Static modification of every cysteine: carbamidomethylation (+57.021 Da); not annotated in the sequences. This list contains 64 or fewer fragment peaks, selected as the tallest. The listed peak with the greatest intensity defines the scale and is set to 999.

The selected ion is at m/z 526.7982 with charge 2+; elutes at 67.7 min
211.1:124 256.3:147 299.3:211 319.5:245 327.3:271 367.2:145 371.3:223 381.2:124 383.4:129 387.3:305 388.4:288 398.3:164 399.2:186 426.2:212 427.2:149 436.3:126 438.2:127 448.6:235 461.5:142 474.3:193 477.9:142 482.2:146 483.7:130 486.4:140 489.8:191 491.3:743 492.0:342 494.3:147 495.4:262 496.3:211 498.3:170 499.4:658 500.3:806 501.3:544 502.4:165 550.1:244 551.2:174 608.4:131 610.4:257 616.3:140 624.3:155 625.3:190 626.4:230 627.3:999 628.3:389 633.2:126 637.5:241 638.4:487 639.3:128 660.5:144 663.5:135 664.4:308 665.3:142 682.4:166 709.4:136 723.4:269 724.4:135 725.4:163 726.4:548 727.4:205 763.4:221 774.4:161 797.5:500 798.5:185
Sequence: VGVAVQQWR(+10) (99%)
Elemental formula: C41[13C]6H75N11[15N]4O12
Theoretical neutral mass: 1051.5802 Da
Precursor error: +1.5 ppm
Matched intensity: 31%
Cleavages seen: 5 of 8
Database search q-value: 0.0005
Measured neutral mass: 1051.582 Da
Order not fixed by the main ion series: V1-V3, W8-R9
Explained peaks: 371.3 -> y2 | 499.4 -> y3 | 627.3 -> y4 | 726.4 -> y5 | 797.5 -> y6 | 256.3 -> b3 | 327.3 -> b4 | 426.2 -> b5 | 682.4 -> b7 | 664.4 -> b7-H2O | 628.3 -> y4 M+1 | 665.3 -> b7-H2O M+1 | 727.4 -> y5 M+1 | 798.5 -> y6 M+1

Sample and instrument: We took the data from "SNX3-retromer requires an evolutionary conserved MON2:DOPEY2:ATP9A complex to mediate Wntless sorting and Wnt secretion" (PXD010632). Organism: Homo sapiens. The study identifies interaction partners of the retromer-associated sorting nexin SNX3 in human cells to understand how SNX3-retromer sorts the Wnt chaperone Wntless. GFP, GFP-SNX3 and GFP-SNX12 expressing RPE-1 cells were SILAC-labelled, immunoisolated with GFP traps, pooled and analysed together in one multiplexed LC-MS/MS dataset. Digestion enzyme: trypsin. How were the spectra acquired? On LTQ Orbitrap Velos, using CID. Fragments were measured at unit resolution, so match them within 0.5 m/z.